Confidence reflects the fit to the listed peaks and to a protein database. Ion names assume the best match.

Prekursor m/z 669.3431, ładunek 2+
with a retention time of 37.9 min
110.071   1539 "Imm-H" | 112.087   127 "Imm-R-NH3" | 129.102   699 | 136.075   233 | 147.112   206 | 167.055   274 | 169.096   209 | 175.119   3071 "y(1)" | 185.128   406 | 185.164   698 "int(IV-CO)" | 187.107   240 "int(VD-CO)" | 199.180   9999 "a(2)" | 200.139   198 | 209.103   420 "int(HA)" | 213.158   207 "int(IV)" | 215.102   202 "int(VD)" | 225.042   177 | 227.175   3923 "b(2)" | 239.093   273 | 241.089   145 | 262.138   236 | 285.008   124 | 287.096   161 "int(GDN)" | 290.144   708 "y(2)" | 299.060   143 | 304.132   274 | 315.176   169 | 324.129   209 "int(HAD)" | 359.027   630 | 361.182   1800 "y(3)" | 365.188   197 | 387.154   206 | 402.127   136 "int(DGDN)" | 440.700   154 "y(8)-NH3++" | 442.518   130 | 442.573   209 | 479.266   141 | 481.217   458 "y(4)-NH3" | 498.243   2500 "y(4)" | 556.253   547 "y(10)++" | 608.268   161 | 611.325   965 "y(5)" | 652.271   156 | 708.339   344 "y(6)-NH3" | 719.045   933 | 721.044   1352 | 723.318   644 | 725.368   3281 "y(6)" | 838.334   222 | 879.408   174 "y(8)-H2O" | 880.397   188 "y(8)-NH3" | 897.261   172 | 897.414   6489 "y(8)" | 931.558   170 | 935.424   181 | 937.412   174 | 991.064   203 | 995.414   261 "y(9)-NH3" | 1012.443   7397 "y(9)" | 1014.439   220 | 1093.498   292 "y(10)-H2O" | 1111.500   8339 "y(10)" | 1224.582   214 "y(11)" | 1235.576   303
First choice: LIVDGDNLHADR (firm, 99%)
PTMs: none; Mass error: -1.4 ppm; Protein match: Cytosol non-specific dipeptidase (HMPREF9195_00954, A0AA87TF44); Protein positions: 97-108; Observed mass: 1336.672 Da; Order not fixed by the main ion series: G5-D6

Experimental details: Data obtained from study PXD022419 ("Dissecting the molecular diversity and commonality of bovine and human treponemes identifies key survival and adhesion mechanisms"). Recorded for this sample: material: cell pellet. Enzyme: trypsin. The data come from Q Exactive.